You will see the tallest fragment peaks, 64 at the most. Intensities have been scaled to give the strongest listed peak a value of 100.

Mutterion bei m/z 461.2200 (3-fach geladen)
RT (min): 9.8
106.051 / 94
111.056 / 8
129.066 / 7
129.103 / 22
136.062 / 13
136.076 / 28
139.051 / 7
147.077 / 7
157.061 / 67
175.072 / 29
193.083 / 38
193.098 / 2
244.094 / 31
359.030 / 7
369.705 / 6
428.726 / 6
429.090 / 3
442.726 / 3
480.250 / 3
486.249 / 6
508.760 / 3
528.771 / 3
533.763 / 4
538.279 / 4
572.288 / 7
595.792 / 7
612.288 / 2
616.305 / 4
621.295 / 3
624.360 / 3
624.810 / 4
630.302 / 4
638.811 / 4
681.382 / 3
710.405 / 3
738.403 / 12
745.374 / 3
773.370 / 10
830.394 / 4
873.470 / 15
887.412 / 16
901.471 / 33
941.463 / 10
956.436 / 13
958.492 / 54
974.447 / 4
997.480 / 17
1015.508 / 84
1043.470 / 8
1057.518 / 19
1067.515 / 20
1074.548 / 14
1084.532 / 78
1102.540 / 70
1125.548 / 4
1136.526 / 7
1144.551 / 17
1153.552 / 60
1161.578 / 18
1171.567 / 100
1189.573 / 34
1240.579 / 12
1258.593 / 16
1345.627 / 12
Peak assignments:
y1+ +S	106.05
y2+ +S	193.08
b5+	624.36
b6+ +G	681.38
b7+ +G	738.40
b7++	369.71
b8+ +Y	901.47
b9+ +G	958.49
b10+ +G	1015.51
b11+ +S	1102.54
b12+ +S	1189.57
b13++ +S	638.81
y2-H2O+	175.07
b8-NH3++	442.73
b9-NH3+	941.46
b11-H2O+	1084.53
b12-H2O+	1171.57
b13-H2O+	1258.59
b13-NH3++	630.30
a7+	710.41
a8+	873.47
a11+	1074.55
a12+	1161.58
immonium Y	136.08
Top hit: KPRNQGGYGGSSSS, probability 0.99
PTMs: none
Error: -0.0 ppm
Share of listed intensity explained: 62%
Precursor neutral mass: 1380.638 Da

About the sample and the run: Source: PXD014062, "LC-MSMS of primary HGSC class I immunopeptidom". Origin (species): Homo sapiens. Experimental condition: material: ovarian tumor tissue; clinical group: high-grade serous ovarian carcinoma; extract: MHC class I immunoprecipitated peptides (W6/32). No protease step here; the peptides were measured undigested. Acquired on Q Exactive HF.